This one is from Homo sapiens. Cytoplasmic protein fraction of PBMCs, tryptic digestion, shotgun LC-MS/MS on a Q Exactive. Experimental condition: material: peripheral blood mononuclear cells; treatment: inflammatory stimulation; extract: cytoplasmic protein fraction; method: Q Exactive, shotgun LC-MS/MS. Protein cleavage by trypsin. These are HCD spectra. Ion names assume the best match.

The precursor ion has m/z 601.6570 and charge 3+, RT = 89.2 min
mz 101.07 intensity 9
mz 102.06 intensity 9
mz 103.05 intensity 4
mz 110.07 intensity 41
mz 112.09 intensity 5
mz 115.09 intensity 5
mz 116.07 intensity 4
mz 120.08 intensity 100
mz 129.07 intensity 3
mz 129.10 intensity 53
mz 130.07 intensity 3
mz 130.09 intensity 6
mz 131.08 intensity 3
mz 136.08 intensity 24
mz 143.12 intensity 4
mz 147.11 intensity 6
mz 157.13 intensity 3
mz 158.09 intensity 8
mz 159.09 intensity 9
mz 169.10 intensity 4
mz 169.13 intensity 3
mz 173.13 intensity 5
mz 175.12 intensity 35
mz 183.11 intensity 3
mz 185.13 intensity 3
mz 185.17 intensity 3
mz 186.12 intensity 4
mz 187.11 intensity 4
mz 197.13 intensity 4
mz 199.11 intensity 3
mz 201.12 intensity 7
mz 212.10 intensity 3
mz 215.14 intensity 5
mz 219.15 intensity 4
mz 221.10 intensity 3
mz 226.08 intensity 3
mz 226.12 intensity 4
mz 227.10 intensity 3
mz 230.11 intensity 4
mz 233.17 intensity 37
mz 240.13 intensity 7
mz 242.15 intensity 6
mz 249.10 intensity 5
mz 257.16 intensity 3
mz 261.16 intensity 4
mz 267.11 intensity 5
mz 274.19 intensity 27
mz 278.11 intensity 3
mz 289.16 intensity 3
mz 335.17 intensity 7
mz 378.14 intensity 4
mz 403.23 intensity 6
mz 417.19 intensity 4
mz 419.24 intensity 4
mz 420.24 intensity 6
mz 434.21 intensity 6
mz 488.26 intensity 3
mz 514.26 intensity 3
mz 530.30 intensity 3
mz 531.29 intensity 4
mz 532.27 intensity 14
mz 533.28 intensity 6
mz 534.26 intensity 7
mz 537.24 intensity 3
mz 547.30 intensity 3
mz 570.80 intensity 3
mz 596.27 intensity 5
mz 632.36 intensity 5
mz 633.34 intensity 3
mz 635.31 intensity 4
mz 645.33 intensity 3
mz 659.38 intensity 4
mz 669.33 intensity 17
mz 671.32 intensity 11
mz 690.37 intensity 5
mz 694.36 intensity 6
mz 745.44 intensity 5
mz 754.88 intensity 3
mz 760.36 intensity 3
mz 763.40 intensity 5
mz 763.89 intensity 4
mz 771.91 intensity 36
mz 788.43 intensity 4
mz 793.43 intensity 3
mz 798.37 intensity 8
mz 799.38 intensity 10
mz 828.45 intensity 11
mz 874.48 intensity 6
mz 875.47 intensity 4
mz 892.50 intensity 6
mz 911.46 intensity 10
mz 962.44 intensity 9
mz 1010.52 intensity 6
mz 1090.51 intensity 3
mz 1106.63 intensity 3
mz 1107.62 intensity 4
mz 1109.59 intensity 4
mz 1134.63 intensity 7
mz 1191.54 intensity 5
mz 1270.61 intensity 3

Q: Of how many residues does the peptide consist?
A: A total of 14 residues.

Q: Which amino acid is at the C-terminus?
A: Arginine (R).

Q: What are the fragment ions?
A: 175.12: y1; 274.19: y2; 403.23: y3; 532.27: y4; 669.33: y5; 335.17: y5++; 798.37: y6; 911.46: y7; 1010.52: y8; 1109.59: y9; 633.34: y10++; 690.37: y11++; 771.91: y12++; 828.45: y13++; 261.16: b2; 694.36: b5; 793.43: b6; 892.50: b7; 1134.63: b9; 158.09: y1-NH3; 257.16: y2-NH3; 514.26: y4-H2O; 763.40: y12-NH3++; 874.48: b7-H2O; 875.47: b7-NH3; 233.17: a2; 1106.63: a9; 249.10: internal EH-H2O; 267.11: internal EH; 278.11: internal YN; 434.21: internal YNR; 533.28: internal YNRV; 547.30: internal IYNR; 102.06: immonium E; 110.07: immonium H; 112.09: immonium R-NH3; 120.08: immonium F; 136.08: immonium Y

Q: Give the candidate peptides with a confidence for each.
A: FIYNRVVLEHEEVR, 99%

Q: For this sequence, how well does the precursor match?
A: Computed m/z 601.6564, giving +0.9 ppm error.

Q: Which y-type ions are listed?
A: y1, y2, y3, y4, y5, y6, y7, y8, y9, y10, y11, y12 and y13.

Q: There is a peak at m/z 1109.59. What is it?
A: m/z 1109.59 is labelled y9, which refers to the last 9 residues (VVLEHEEVR), charge 1+.